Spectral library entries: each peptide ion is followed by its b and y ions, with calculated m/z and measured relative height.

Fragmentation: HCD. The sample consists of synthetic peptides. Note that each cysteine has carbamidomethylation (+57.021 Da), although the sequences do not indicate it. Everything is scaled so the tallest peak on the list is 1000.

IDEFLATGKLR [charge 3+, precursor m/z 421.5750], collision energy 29
- mz 175.12 intensity 80 y1
- mz 229.12 intensity 170 b2
- mz 287.69 intensity 40 y5++
- mz 323.21 intensity 80 y6++
- mz 358.16 intensity 30 b3
- mz 379.75 intensity 140 y7++
- mz 453.28 intensity 220 y8++
- mz 473.32 intensity 280 y4
- mz 505.23 intensity 140 b4
- mz 517.80 intensity 160 y9++
- mz 574.37 intensity 620 y5
- mz 575.32 intensity 450 y10++
- mz 645.40 intensity 1000 y6
- mz 758.49 intensity 500 y7
- mz 905.56 intensity 160 y8

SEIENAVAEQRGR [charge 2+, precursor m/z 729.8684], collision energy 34
- mz 175.12 intensity 650 y1
- mz 217.08 intensity 950 b2
- mz 232.14 intensity 200 y2
- mz 330.17 intensity 340 b3
- mz 358.69 intensity 90 y6++
- mz 388.24 intensity 60 y3
- mz 408.23 intensity 90 y7++
- mz 443.75 intensity 120 y8++
- mz 459.21 intensity 180 b4
- mz 500.77 intensity 660 y9++
- mz 516.30 intensity 340 y4
- mz 565.29 intensity 230 y10++
- mz 573.25 intensity 60 b5
- mz 621.83 intensity 1000 y11++
- mz 644.29 intensity 270 b6
- mz 686.35 intensity 160 y12++
- mz 716.38 intensity 210 y6
- mz 743.36 intensity 70 b7
- mz 815.45 intensity 180 y7
- mz 886.49 intensity 110 y8
- mz 1000.53 intensity 120 y9
- mz 1129.57 intensity 130 y10
- mz 1227.60 intensity 70 b11
- mz 1284.62 intensity 100 b12

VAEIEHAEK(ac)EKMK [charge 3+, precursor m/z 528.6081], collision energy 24
- mz 147.11 intensity 10 y1
- mz 171.11 intensity 210 b2
- mz 300.16 intensity 40 b3
- mz 340.17 intensity 10 b6++
- mz 521.77 intensity 40 y8++
- mz 586.29 intensity 60 y9++
- mz 642.83 intensity 190 y10++
- mz 705.40 intensity 10 y5
- mz 707.36 intensity 1000 y11++
- mz 719.36 intensity 10 b12++
- mz 742.87 intensity 870 y12++
- mz 834.44 intensity 10 y6
- mz 905.48 intensity 10 y7

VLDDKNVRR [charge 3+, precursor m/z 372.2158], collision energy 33
- mz 175.12 intensity 580 y1
- mz 336.72 intensity 1000 y5++
- mz 394.23 intensity 680 y6++
- mz 451.74 intensity 920 y7++
- mz 508.29 intensity 870 y8++
- mz 544.33 intensity 80 y4

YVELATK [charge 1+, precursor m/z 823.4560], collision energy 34
- mz 147.11 intensity 140 y1
- mz 248.16 intensity 360 y2
- mz 263.14 intensity 650 b2
- mz 319.20 intensity 460 y3
- mz 392.18 intensity 1000 b3
- mz 432.28 intensity 400 y4
- mz 505.27 intensity 270 b4
- mz 561.32 intensity 300 y5
- mz 576.30 intensity 130 b5
- mz 660.39 intensity 70 y6
- mz 677.35 intensity 40 b6